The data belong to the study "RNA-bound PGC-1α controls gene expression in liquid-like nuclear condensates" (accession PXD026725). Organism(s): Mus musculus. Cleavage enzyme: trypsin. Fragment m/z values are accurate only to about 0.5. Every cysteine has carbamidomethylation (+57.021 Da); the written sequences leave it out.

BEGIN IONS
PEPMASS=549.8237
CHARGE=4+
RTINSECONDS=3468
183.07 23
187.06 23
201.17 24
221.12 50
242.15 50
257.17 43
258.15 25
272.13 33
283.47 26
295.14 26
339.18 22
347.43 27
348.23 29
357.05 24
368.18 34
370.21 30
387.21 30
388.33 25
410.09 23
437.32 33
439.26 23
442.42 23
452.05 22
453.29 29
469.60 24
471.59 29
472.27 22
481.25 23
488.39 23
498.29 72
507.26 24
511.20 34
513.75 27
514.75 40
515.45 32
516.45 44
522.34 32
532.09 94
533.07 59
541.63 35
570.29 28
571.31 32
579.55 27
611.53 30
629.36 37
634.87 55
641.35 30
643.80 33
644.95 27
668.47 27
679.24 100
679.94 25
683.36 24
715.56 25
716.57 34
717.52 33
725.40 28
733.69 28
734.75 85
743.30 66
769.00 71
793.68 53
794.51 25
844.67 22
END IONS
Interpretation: LQQQLTQAQEALKSLGALKK 0.99
Chemical formula: C96H170N28O30
Precursor error: +0.9 ppm
Backbone bonds with an ion: 13 of 19
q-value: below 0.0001
Source protein: Transducin beta-like protein 2 (Tbl2, Q9R099)
Residues: 423-442
Organism: Mus musculus
Annotation: y13++ at 679.24; b4 at 498.29; y14++ at 743.30; y15++ at 793.68; b2 at 242.15; y5 at 516.45; y2-H2O at 257.17; y10++ at 514.75; y6 at 629.36; y7 at 716.57; y12++ at 643.80; b3 at 370.21; y13+++ at 453.29; y11++ at 579.55; y4-NH3 at 442.42; b4-NH3 at 481.25; y8 at 844.67